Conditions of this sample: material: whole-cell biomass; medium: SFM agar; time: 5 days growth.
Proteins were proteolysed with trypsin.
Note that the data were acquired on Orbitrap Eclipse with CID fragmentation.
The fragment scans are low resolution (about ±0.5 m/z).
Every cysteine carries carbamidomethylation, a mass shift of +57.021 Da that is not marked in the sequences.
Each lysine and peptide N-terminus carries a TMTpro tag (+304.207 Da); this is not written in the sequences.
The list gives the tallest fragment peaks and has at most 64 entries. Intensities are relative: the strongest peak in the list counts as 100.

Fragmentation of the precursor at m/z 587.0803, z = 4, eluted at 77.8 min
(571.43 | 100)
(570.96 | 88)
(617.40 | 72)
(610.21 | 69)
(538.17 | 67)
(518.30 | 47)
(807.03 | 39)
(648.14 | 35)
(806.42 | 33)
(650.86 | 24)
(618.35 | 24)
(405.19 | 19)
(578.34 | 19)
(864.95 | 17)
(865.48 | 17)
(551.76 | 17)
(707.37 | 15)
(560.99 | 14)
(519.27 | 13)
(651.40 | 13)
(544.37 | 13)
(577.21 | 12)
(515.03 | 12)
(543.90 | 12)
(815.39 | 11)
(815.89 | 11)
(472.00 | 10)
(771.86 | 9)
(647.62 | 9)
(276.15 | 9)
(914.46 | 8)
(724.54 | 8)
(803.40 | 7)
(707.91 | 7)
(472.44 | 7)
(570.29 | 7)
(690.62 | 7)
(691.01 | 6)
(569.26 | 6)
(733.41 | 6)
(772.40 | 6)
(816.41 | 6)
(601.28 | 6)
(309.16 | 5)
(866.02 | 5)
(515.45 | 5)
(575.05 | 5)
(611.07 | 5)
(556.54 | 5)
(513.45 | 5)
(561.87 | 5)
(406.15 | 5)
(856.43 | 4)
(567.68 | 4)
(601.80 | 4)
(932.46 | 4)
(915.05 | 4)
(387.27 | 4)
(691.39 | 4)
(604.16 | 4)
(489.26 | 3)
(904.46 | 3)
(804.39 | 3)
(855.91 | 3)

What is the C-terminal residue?
Arginine, symbol R.

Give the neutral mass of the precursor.
Neutral mass = 4 × (m/z − 1.00728) = 2344.292 Da.

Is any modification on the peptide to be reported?
No, there is none to report.

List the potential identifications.
TDRPVNDVVIESVVIETR, 0.99

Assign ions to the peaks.
617.40 [y(5)] | 518.30 [y(4)] | 806.42 [b(12)-H2O(2+)] | 650.86 [b(9)(2+)] | 618.35 [y(5)+i] | 405.19 [y(3)] | 864.95 [b(13)(2+)] | 551.76 [b(7)(2+)] | 707.37 [b(10)(2+)] | 519.27 [y(4)+i] | 815.39 [b(12)(2+)] | 771.86 [b(11)(2+)] | 647.62 [y(17)(3+)] | 276.15 [y(2)] | 914.46 [b(14)(2+) or y(8)-H2O] | 803.40 [y(7)] | 932.46 [y(8)] | 387.27 [y(3)-H2O] | 804.39 [y(7)+i]